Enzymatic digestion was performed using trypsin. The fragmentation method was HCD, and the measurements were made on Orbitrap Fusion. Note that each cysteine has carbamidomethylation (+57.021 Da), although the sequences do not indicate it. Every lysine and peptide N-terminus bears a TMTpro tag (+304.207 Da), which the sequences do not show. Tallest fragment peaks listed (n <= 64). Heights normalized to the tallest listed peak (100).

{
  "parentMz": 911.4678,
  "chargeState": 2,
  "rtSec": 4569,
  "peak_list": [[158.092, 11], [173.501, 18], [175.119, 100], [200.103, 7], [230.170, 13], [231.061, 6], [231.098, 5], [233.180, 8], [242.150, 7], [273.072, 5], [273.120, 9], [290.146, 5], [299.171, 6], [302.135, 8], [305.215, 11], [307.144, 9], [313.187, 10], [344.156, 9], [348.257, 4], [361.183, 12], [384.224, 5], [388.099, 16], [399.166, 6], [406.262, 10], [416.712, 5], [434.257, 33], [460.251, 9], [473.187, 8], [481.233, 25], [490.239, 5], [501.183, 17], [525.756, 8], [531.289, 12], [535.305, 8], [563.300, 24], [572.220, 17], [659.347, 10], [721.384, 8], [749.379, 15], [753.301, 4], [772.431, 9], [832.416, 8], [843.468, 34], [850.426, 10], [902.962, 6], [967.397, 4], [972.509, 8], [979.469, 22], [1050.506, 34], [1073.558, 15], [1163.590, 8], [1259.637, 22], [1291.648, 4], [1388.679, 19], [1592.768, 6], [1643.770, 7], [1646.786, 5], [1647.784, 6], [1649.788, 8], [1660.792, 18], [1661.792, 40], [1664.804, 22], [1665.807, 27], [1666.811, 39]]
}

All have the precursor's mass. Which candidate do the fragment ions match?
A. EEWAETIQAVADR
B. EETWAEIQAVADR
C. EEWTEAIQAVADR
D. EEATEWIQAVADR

C fits best. Ion matches (b and y): 16 for A, 16 for B, 20 for C and 14 for D.

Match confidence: 99%
Fragment ions: 175.119 is y1; 843.468 is y8; 1050.506 is b6; 434.257 is b1; 563.300 is b2; 1259.637 is y11; 979.469 is b5; 1388.679 is y12; 1073.558 is y10; 749.379 is b3; 531.289 is y5; 361.183 is y3; 305.215 is tag ion; 158.092 is y1-17; 313.187 is internal-AIQ; 659.347 is y6; 850.426 is b4; 406.262 is a1; 344.156 is y3-17; 772.431 is y7; 273.120 is y2-17; 460.251 is y4; 832.416 is b4-18; 972.509 is y9; 1163.590 is b7; 302.135 is internal-TEA; 535.305 is a2; 721.384 is a3; 200.103 is internal-QA; 242.150 is internal-IQ; 299.171 is internal-QAV; 902.962 is precursor-17^2+; 384.224 is internal-AIQA; 290.146 is y2; 231.098 is internal-TE; 1291.648 is b8